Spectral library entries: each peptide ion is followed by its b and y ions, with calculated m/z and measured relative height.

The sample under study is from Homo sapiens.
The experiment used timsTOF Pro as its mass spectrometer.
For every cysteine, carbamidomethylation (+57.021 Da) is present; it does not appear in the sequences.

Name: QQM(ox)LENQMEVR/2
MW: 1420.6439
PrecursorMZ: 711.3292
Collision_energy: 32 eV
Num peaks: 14
257.124 100 b2
274.187 62 y2
403.230 71 y3
404.160 65 b3
517.244 83 b4
534.270 89 y4
646.286 60 b5
662.329 34 y5
760.329 47 b6
776.372 34 y6
888.388 15 b7
905.415 93 y7
1018.499 44 y8
1165.534 42 y9

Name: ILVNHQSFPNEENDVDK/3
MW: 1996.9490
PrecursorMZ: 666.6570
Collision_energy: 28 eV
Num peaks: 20
326.244 50 b3
396.722 36 b7++
470.256 72 b8++
530.233 70 y9++
575.804 42 b10++
590.278 49 y5
603.767 61 y10++
640.325 100 b11++
705.404 21 b6
719.321 30 y6
792.436 45 b7
819.381 35 b14++
836.864 37 y14++
848.363 37 y7
886.398 48 y15++
939.505 36 b8
942.940 64 y16++
962.406 33 y8
1059.459 29 y9
1150.600 13 b10

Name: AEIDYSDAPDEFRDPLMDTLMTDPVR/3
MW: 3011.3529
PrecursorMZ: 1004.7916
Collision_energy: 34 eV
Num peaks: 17
429.198 65 b4
486.267 61 y4
587.315 43 y5
592.261 35 b5
646.323 91 y11++
794.320 83 b7
861.368 89 b15++
865.357 69 b8
903.948 53 y15++
917.910 86 b16++
968.469 94 y16++
1074.509 100 y18++
1077.437 44 b10
1167.541 7 y20++
1211.057 54 y21++
1321.567 50 b23++
1350.102 21 y23++

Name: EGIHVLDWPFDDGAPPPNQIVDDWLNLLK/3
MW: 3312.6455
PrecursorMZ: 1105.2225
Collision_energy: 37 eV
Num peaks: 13
536.283 13 b5
649.367 100 b6
764.394 40 b7
776.857 59 b14++
825.383 54 b15++
832.954 90 y14++
873.910 97 b16++
881.480 49 y15++
945.510 59 y17++
1016.541 21 y8
1100.029 31 b20++
1552.707 46 b14
1649.759 27 b15

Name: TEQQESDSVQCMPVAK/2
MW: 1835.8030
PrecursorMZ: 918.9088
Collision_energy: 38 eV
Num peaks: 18
218.150 100 y2
359.156 40 b3
414.271 70 y4
487.215 55 b4
545.312 20 y5
616.257 32 b5
703.289 33 b6
705.342 69 y6
818.316 59 b7
833.401 51 y7
932.469 26 y8
1004.417 38 b9
1019.501 26 y9
1132.475 45 b10
1221.560 65 y11
1350.603 54 y12
1423.546 29 b12
1478.661 32 y13